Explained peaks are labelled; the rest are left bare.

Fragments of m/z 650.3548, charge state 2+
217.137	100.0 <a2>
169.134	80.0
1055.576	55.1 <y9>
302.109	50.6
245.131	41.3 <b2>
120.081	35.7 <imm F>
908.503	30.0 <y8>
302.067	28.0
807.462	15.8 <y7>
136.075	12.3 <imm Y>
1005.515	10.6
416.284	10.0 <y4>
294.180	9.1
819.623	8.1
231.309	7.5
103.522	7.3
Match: LMFTDLYGVIK, probability 0.90
Matched intensity: 60%; Bond coverage: 4 of 10; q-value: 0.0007; Stretches of unproven order: L1-M2, D5-Y7, G8-K11

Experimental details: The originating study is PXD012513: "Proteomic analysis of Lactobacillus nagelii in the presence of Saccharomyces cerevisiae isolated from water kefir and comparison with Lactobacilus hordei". The protease here was trypsin. Instrument = Q Exactive HF; fragmentation = HCD.